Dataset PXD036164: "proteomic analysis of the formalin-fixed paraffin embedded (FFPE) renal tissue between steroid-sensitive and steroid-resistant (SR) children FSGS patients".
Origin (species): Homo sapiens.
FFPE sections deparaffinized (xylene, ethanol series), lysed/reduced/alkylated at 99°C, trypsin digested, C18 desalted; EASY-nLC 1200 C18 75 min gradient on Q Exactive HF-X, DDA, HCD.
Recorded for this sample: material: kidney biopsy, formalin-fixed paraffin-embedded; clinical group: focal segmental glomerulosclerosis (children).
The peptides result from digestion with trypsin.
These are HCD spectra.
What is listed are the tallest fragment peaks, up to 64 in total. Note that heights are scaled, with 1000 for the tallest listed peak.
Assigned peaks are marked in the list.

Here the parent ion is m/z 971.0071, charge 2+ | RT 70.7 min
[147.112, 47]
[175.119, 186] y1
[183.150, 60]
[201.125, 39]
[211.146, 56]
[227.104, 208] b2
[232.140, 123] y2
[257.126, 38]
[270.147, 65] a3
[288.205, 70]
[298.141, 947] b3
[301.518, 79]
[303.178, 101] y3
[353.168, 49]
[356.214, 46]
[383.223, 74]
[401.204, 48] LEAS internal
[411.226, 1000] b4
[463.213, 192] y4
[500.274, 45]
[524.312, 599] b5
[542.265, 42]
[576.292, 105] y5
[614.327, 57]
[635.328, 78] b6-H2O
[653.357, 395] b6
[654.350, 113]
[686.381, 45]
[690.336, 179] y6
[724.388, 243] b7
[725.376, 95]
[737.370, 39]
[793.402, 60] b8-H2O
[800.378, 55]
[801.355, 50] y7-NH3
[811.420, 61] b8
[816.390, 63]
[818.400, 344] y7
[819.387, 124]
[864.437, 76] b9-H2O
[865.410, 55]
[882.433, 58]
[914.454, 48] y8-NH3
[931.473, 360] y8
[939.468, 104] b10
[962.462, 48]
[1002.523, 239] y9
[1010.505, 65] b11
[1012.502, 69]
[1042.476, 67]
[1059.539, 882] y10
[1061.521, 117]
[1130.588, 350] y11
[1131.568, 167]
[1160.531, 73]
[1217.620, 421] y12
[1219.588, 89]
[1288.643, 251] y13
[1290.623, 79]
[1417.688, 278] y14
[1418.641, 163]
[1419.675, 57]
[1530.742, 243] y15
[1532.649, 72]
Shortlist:
1. (+27.99)-TPAILEASAGAIQNLC(+57.02)AGR, probable
Modifications: formylation on the N-terminus and carbamidomethylation on C16; Error: +10.9 ppm; Bond coverage: 17 of 18; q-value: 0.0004; Protein: Catenin delta-1 (CTNND1, O60716); Protein's organism: Homo sapiens; Precursor neutral mass: 1940.000 Da